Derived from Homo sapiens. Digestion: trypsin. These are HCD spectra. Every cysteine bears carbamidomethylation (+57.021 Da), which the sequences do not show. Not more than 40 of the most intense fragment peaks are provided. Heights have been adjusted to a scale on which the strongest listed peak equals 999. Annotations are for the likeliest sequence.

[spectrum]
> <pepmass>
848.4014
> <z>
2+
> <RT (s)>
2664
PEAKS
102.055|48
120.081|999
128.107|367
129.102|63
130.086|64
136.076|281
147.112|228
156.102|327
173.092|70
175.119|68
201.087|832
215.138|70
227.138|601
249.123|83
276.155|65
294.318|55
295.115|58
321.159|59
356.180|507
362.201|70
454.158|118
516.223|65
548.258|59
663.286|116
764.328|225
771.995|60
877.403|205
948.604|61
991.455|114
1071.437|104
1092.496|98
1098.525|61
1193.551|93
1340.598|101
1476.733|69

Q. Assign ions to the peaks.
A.
m/z 120.081: Imm-F
m/z 201.087: int. AE
m/z 227.138: b2+
m/z 356.180: b3+
m/z 128.107: a1+
m/z 156.102: b1+
m/z 147.112: y1+
m/z 764.328: y6+
m/z 663.286: y5+
m/z 991.455: y8+
m/z 1092.496: y9+
m/z 1193.551: y10+
m/z 249.123: int. FT
m/z 215.138: int. LT
m/z 173.092: int. AE-CO
m/z 276.155: y2+
m/z 516.223: y4-H2O+
m/z 130.086: y1-NH3+
m/z 129.102: y1-H2O+
m/z 102.055: Imm-E

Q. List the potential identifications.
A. [Acetyl]-IAEFTTNLTEEEEK, probability 99%

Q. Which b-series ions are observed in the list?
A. b1, b2 and b3.

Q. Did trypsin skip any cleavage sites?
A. No, none.

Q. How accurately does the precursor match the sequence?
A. Error -0.3 ppm vs. calculated m/z 848.4016.